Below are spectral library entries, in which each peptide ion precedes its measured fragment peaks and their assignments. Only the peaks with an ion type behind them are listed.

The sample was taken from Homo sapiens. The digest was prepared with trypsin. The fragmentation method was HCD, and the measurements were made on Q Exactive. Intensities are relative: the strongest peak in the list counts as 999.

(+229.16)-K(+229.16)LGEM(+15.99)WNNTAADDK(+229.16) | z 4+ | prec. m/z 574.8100
159.091 280 <imm W>
230.170 999 <whole tag>
376.275 873 <y1+>
379.271 89 <b3++>
443.791 717 <b4++>
491.303 484 <y2+>
517.310 471 <b5++>
606.329 448 <y3+>
610.349 102 <b6++>
667.369 180 <b7++>
677.366 580 <y4+>
724.392 114 <b8++>
748.403 270 <y5+>
Probability: 99%

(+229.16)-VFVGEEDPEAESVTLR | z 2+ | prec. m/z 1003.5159
175.119 190 <y1+>
227.103 31 <internal PE>
230.170 551 <whole tag>
301.244 177 <a1+>
329.239 430 <b1+>
476.307 291 <b2+>
575.382 52 <b3+>
632.398 60 <b4+>
775.433 74 <y7+>
890.480 79 <b6+>
1001.526 999 <y9+>
1005.511 332 <b7+>
1245.594 62 <y11+>
Probability: 99%

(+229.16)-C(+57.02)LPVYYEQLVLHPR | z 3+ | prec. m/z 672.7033
136.076 999 <imm Y>
175.119 191 <y1+>
230.170 200 <whole tag>
251.150 66 <internal LH>
255.145 126 <y2-NH3+>
265.118 60 <internal YE-CO>
272.172 350 <y2+>
293.113 92 <internal YE>
350.221 60 <internal VLH>
362.206 61 <a1+>
390.201 342 <b1+>
392.204 54 <y3-NH3+>
409.230 168 <y3+>
475.290 115 <a2+>
503.285 747 <b2+>
522.315 300 <y4+>
600.340 124 <b3+>
621.383 332 <y5+>
699.406 802 <b4+>
734.467 258 <y6+>
834.475 127 <a5+>
845.500 93 <y7-NH3+>
862.469 487 <b5+>
862.529 106 <y7+>
991.569 172 <y8+>
1025.535 78 <b6+>
1154.624 97 <y9+>
Probability: 99%